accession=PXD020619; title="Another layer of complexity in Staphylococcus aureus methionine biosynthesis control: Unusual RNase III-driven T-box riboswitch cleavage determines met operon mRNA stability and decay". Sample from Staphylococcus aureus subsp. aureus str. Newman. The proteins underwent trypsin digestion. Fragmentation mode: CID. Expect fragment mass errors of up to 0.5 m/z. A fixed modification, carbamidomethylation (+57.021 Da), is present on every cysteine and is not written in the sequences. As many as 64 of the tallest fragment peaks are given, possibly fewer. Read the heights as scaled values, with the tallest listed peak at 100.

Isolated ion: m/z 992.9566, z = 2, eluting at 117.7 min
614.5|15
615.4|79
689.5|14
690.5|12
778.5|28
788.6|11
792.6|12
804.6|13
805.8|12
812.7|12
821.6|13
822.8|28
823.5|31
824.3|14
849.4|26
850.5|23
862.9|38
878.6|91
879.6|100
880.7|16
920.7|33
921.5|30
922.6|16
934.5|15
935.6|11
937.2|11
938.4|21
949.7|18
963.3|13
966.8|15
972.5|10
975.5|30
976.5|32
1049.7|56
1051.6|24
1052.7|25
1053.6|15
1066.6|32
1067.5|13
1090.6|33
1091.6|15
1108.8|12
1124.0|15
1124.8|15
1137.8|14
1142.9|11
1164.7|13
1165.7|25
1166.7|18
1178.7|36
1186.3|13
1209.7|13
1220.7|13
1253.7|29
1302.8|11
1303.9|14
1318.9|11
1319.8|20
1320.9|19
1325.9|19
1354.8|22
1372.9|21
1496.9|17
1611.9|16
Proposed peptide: YDQLSDVLMACGIQSER
Match probability: 0.90
Other contenders: none found
Mods: only the fixed ones | Molecular formula: C82H133N23O30S2 | Calculated monoisotopic mass: 1983.9030 Da | Matched intensity: 12% | Bonds covered: 5 of 16 | Source protein: Probable cytosol aminopeptidase (ampA, A0A0H3K700) | Protein positions: 117-133 | Species: Staphylococcus aureus | Neutral mass: 1983.899 Da | Stretches of unproven order: Y1-V7, G12-R17
Interpreted peaks:
689.5 y6
849.4 y7
920.7 y8
1051.6 y9
1164.7 y10
821.6 b7
934.5 b8
614.5 y5-H2O
804.6 b7-NH3
935.6 b8 13C